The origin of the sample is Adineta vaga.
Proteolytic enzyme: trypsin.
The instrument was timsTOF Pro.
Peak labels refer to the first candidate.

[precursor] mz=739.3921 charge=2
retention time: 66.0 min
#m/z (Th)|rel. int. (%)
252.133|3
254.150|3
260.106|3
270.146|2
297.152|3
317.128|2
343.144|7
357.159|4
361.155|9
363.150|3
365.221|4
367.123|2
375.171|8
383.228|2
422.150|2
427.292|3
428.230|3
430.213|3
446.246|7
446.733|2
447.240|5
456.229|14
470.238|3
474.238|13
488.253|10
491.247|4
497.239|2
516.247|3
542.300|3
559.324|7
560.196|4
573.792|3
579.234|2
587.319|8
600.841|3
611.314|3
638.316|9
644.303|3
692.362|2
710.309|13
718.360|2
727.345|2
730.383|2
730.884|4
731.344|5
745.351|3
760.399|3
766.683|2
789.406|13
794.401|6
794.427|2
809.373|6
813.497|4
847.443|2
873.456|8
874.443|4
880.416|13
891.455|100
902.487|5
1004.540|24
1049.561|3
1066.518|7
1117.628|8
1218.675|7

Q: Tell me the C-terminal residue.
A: The residue is lysine (K).

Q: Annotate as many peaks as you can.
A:
491.247	y4
638.316	y5 +F
794.401	y7 +GV
891.455	y8 +P
1004.540	y9 +L
1117.628	y10 +I
559.324	y10^2
1218.675	y11 +T
260.106	b2 +VC(cam)
361.155	b3 +T
474.238	b4 +I
587.319	b5 +L
873.456	y8-H2O
874.443	y8-NH3
600.841	y11-H2O^2
343.144	b3-H2O
456.229	b4-H2O
446.246	a4
730.383	parent-H2O^2
730.884	parent-NH3^2
254.150	PGV internal
357.159	C(cam)TI-H2O internal
375.171	C(cam)TI internal
488.253	C(cam)TIL internal
516.247	PGVFD internal
644.303	PGVFDQ internal

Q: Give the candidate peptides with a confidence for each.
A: VC(cam)TILPGVFDQTK 0.99

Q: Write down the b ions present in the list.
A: b2, b3, b4 and b5.

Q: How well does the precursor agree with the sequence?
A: m/z (calc) = 739.3896; error = +3.4 ppm.

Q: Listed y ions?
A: y4, y5, y7, y8, y9, y10 and y11.